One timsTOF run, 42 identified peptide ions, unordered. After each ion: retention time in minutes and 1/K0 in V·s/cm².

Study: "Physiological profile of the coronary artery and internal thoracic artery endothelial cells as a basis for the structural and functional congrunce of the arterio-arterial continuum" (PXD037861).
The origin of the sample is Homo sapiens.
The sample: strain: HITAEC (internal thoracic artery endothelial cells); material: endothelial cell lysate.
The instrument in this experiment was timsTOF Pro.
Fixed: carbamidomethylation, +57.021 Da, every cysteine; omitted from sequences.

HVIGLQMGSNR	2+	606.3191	13.1	0.925
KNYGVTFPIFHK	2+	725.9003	23.1	1.033
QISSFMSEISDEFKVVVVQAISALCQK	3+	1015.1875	47.5	1.208
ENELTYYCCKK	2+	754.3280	12.3	1.004
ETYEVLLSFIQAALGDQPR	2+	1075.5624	47.3	1.241
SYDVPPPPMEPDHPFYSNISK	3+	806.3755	25.9	0.976
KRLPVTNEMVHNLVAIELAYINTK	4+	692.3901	37.8	0.974
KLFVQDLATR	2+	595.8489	19.4	0.921
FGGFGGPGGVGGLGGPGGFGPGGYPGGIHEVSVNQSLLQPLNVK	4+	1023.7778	39.1	1.137
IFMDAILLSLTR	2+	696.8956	44.8	0.997
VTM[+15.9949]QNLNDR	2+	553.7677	7.0	0.879
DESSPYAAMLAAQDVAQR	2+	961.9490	29.4	1.141
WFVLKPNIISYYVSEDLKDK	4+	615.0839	39.4	0.934
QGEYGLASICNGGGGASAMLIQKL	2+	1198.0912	35.3	1.271
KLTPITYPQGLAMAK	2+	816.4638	23.6	1.082
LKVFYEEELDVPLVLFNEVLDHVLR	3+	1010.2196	47.3	1.187
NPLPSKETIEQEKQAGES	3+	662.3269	12.7	0.899
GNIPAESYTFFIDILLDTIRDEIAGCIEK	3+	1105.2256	47.6	1.100
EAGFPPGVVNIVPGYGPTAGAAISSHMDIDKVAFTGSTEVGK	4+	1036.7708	37.2	1.182
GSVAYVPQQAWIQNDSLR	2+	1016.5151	28.2	1.176
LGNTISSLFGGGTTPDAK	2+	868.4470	28.8	1.111
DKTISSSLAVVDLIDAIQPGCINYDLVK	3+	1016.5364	46.3	1.100
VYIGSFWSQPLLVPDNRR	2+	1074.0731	35.3	1.235
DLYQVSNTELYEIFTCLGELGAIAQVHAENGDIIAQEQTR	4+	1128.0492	47.2	1.229
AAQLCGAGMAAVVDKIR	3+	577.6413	26.1	0.900
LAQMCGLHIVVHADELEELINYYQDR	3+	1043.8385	41.0	1.215
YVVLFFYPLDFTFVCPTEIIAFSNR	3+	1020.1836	47.3	1.131
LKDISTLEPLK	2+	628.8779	18.7	0.961
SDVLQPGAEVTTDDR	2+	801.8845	15.8	1.050
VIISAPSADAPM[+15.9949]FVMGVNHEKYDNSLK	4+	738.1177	27.2	0.967
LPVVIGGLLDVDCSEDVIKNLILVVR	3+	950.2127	47.0	1.185
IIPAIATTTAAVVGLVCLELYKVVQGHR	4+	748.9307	47.3	0.991
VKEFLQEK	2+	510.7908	10.0	0.875
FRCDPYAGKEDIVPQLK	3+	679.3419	20.6	0.960
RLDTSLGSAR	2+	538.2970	9.5	0.907
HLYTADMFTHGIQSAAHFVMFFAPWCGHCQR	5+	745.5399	44.8	0.973
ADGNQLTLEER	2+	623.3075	12.9	0.933
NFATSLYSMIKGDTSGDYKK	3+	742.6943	33.4	0.963
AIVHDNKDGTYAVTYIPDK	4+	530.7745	17.8	0.863
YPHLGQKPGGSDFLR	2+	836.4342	17.6	1.073
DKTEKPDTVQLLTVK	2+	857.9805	17.8	1.084
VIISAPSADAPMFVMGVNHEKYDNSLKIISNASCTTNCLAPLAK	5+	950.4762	35.5	1.119